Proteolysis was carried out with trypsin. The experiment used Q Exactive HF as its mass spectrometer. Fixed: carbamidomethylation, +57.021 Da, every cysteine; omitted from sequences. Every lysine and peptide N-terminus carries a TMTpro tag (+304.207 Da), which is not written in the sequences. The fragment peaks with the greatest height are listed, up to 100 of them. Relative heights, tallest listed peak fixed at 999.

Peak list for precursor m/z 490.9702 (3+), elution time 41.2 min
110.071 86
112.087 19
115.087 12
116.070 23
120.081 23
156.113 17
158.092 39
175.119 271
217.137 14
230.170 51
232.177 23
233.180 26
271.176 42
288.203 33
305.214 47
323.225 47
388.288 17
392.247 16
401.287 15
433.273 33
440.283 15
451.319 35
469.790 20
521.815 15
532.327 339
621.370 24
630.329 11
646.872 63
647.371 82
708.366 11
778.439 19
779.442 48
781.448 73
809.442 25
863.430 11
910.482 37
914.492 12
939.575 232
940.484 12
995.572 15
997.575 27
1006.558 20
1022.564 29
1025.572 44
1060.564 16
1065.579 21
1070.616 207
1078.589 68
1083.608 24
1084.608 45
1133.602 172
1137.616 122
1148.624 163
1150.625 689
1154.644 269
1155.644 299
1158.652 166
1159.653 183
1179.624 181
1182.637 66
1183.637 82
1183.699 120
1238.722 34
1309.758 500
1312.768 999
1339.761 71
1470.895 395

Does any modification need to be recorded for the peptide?
The answer is no.

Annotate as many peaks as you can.
y1+ +R = 175.119; y2+ +I = 288.203; y3+ +I = 401.287; y4+ +M = 532.327; b1+ +S = 392.247; b3+ +KD = 939.575; b4+ +M = 1070.616; b5+ +I = 1183.699; y1-NH3+ = 158.092; y2-NH3+ = 271.176; y5-NH3+ = 630.329; parent+ = 1470.895; Imm-R-NH3 = 112.087; whole tag = 305.214

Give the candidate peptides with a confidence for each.
- SKDMIIR	99%

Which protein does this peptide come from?
Medium-chain acyl-CoA ligase ACSF2, mitochondrial (Acsf2, Q499N5), residues 509 to 515 (shared; other genes: 1).

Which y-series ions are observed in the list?
y1, y2, y3 and y4.